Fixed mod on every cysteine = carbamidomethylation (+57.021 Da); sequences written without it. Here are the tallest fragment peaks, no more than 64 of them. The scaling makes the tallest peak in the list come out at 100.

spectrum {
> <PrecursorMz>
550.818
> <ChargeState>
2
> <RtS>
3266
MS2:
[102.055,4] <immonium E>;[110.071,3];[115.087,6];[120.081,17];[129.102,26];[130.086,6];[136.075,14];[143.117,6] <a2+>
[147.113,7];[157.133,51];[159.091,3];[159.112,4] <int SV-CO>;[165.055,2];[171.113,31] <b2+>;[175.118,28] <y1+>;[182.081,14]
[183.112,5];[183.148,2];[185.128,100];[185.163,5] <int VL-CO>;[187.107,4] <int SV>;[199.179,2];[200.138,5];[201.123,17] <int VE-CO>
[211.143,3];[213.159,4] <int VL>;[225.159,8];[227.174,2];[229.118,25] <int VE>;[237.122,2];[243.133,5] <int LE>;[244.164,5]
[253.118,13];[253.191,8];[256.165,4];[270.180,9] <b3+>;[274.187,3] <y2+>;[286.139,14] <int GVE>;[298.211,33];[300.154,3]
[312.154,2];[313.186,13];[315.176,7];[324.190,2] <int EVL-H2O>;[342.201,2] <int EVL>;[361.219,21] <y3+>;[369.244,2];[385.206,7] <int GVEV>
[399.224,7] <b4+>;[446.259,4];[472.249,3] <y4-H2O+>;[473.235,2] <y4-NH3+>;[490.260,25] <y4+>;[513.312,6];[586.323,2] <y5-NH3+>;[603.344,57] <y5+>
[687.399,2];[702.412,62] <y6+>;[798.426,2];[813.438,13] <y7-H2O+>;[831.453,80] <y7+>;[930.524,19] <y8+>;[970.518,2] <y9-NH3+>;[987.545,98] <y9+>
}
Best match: IGVEVLESVR
Estimated probability: 99%
Alternative assignments: nothing close
Mods: none; Monoisotopic mass: 1099.6237 Da; Matched intensity: 60%; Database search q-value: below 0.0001; Protein match: Large ribosomal subunit protein uL3 (rplC, A0AA87NT12); Location: 94-103; Stretches of unproven order: none

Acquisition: Conditions of this sample: material: cell pellet. Protein cleavage by trypsin. Source instrument: Q Exactive.